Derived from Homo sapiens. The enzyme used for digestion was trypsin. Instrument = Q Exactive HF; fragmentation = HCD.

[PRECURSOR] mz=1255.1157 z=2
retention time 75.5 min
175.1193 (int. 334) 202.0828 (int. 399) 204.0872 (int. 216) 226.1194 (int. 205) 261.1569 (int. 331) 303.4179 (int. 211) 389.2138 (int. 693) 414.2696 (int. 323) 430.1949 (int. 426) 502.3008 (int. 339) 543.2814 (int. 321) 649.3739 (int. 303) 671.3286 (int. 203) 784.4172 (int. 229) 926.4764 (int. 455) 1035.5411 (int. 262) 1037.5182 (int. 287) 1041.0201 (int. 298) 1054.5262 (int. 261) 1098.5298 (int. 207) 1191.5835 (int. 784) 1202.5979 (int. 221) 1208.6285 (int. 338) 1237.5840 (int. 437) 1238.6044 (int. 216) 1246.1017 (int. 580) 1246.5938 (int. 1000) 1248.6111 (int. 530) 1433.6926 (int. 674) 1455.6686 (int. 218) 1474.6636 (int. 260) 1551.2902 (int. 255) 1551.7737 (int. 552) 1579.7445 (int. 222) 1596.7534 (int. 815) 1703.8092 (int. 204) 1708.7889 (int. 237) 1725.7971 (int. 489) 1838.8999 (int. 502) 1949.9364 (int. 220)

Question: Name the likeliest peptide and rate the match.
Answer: SNLDLQLEYGQGHQGGYFLGANK
Certainty: 99%

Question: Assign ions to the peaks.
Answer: 202.08 b2, 261.16 y2, 389.21 y4, 430.19 b4, 502.30 y5, 543.28 b5, 649.37 y6, 671.33 b6, 784.42 b7, 926.48 y9, 1037.52 y10-NH3, 1054.53 y10, 1191.58 y11, 1202.60 y22-H2O++, 1246.10 prec-H2O++, 1246.59 prec-NH3++, 1248.61 y12, 1433.69 y14, 1455.67 b13, 1579.74 y15-NH3, 1596.75 y15, 1708.79 y16-NH3, 1725.80 y16, 1838.90 y17, 1949.94 y18-NH3

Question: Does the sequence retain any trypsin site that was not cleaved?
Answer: The peptide contains none.

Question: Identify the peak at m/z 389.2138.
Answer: At m/z 389.2138 the ion is y4, which denotes the last 4 residues (GANK), charge 1+.